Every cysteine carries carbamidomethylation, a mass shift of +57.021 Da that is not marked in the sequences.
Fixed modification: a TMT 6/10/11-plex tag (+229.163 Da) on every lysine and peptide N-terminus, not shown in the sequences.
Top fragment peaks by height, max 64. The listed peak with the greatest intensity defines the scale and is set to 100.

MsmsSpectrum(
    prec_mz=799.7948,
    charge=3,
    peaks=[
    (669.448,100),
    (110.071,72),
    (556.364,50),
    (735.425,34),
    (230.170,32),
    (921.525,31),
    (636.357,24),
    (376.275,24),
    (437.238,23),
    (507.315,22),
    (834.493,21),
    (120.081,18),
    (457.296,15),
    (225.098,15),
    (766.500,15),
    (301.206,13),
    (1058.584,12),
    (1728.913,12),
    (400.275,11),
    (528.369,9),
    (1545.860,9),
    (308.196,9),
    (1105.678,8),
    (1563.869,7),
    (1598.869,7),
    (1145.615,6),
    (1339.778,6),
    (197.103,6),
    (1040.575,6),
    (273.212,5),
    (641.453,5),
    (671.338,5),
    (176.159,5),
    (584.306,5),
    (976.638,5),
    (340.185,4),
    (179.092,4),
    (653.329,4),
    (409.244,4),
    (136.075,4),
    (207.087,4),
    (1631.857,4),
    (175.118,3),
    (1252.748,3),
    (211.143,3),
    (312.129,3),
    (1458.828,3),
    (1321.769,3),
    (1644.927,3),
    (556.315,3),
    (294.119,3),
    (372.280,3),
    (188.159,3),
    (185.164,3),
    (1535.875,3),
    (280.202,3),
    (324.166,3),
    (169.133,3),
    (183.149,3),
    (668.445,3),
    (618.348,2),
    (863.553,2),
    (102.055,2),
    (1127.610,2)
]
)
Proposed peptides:
  AVGVLPPLEFSHSVVEMK (firm)
Formula: C105[13C]8H183N23[15N]2O29S | Calculated mass: 2396.3543 Da | Share of listed intensity explained: 94% | Bonds covered: 17 of 17 | Protein match: Uncharacterized protein (NEMVEDRAFT_v1g30846, A7REY5) | Residues: 528-545 | Stretches of unproven order: none
Interpreted peaks:
* 376.275 = y1 +K
* 507.315 = y2 +M
* 636.357 = y3 +E
* 735.425 = y4 +V
* 834.493 = y5 +V
* 921.525 = y6 +S
* 1058.584 = y7 +H
* 1145.615 = y8 +S
* 1631.857 = y12
* 1728.913 = y13 +P
* 301.206 = b1 +A
* 400.275 = b2 +V
* 457.296 = b3 +G
* 556.364 = b4 +V
* 669.448 = b5 +L
* 766.500 = b6 +P
* 863.553 = b7 +P
* 976.638 = b8 +L
* 1105.678 = b9 +E
* 1252.748 = b10 +F
* 1339.778 = b11 +S
* 1563.869 = b13 +HS
* 618.348 = y3-H2O
* 1040.575 = y7-H2O
* 1127.610 = y8-H2O
* 1321.769 = b11-H2O
* 1458.828 = b12-H2O
* 1545.860 = b13-H2O
* 1644.927 = b14-H2O
* 273.212 = a1
* 372.280 = a2
* 528.369 = a4
* 641.453 = a5
* 1535.875 = a13
* 183.149 = int LP-CO
* 197.103 = int SH-CO
* 207.087 = int SH-H2O
* 211.143 = int LP
* 225.098 = int SH
* 294.119 = int SHS-H2O
* 308.196 = int LPP
* 312.129 = int SHS
* 324.166 = int HSV
* 340.185 = int PLE
* 437.238 = int PPLE
* 584.306 = int PPLEF
* 671.338 = int PPLEFS
* 102.055 = E immonium
* 110.071 = H immonium
* 120.081 = F immonium
* 230.170 = cleaved tag

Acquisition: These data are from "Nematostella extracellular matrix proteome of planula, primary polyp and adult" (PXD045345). Source species: Nematostella vectensis. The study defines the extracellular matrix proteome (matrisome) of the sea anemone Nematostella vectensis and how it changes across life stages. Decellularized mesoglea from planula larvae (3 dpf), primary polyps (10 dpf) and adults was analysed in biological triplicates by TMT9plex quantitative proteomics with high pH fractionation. Recorded for this sample: material: decellularized mesoglea (extracellular matrix). The sample was digested using trypsin. Data were collected on Q Exactive.